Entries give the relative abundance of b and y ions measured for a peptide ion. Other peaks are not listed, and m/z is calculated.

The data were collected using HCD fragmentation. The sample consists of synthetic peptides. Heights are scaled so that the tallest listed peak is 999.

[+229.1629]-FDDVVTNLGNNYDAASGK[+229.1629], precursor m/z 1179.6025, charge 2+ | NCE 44
376.276 100 y(1)
377.239 80 b(1)
433.297 100 y(2)
492.266 220 b(2)
520.329 110 y(3)
591.366 50 y(4)
607.292 999 b(3)
662.403 90 y(5)
706.361 250 b(4)
777.430 60 y(6)
805.429 130 b(5)
906.477 40 b(6)
940.494 10 y(7)
1020.520 60 b(7)

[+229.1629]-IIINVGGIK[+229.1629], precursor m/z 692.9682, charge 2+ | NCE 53
343.254 999 b(1)
376.276 230 y(1)
456.338 390 b(2)
489.360 30 y(2)
546.381 40 y(3)
569.422 100 b(3)
603.403 80 y(4)
683.465 70 b(4)
702.471 20 y(5)
816.514 10 y(6)

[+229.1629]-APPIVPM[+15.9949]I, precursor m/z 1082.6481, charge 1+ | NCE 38
279.137 90 y(2)
301.207 999 b(1)
376.190 410 y(3)
398.260 380 b(2)
475.258 30 y(4)
495.313 50 b(3)
608.397 709 b(4)
707.465 310 b(5)
782.448 60 y(7)

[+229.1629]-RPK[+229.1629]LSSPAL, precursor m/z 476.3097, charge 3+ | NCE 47
132.102 699 y(1)
193.639 260 b(1)++
203.139 220 y(2)
242.166 20 b(2)++
300.192 360 y(3)
386.271 999 b(1)
420.795 290 b(3)++
477.337 210 b(4)++
483.324 340 b(2)
520.853 450 b(5)++
564.369 210 b(6)++
612.895 50 b(7)++
648.414 20 b(8)++
1041.651 20 y(8)

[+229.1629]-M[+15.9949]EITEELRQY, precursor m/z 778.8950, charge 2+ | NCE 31
182.081 40 y(1)
310.140 130 y(2)
377.206 90 b(1)
466.241 80 y(3)
506.248 110 b(2)
579.325 999 y(4)
619.332 150 b(3)
624.329 380 b(8)++
688.358 210 b(9)++
708.367 350 y(5)
720.380 100 b(4)
837.410 220 y(6)
849.423 270 b(5)
938.458 380 y(7)
978.465 529 b(6)
1051.542 390 y(8)
1091.549 110 b(7)
1180.584 440 y(9)

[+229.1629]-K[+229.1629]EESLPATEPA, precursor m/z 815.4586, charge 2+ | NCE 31
187.108 440 y(2)
316.150 10 y(3)
523.318 240 b(5)++
571.845 90 b(6)++
585.288 90 y(6)
587.428 30 b(1)
607.363 270 b(7)++
657.887 300 b(8)++
716.471 20 b(2)
722.408 999 b(9)++
770.935 50 b(10)++
845.513 40 b(3)
932.545 90 b(4)
1045.629 310 b(5)
1213.719 70 b(7)
1314.767 60 b(8)
1443.810 220 b(9)

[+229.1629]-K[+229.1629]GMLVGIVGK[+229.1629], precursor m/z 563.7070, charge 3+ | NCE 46
294.218 70 b(1)++
322.728 360 b(2)++
323.228 90 y(4)++
376.276 220 y(1)
388.249 999 b(3)++
433.297 749 y(2)
444.791 519 b(4)++
494.325 240 b(5)++
522.836 470 b(6)++
523.336 220 y(8)++
532.366 480 y(3)
579.378 40 b(7)++
587.428 110 b(1)
644.450 140 b(2)
645.450 90 y(4)
702.471 280 y(5)
775.490 210 b(3)
801.540 90 y(6)
888.574 150 b(4)
914.624 20 y(7)
987.643 70 b(5)
1044.664 120 b(6)
1045.664 70 y(8)
1102.686 20 y(9)
1157.748 20 b(7)

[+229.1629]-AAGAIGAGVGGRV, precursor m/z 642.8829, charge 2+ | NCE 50
274.187 30 y(2)
301.207 649 b(1)
372.244 320 b(2)
388.230 110 y(4)
429.266 649 b(3)
487.299 50 y(5)
500.303 999 b(4)
544.320 50 y(6)
613.387 270 b(5)
615.357 40 y(7)
670.409 549 b(6)
672.379 80 y(8)
741.446 210 b(7)
798.467 240 b(8)
913.521 40 y(11)
984.559 60 y(12)
1011.578 30 b(11)

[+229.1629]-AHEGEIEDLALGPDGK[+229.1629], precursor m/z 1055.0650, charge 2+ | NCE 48
301.207 999 b(1)
376.276 130 y(1)
433.297 689 y(2)
438.266 529 b(2)
548.324 30 y(3)
555.767 40 b(8)++
567.309 290 b(3)
624.330 190 b(4)
645.377 110 y(4)
702.398 160 y(5)
753.373 350 b(5)
815.482 30 y(6)
866.457 50 b(6)
886.520 20 y(7)
995.500 50 b(7)
1110.526 190 b(8)
1223.611 30 b(9)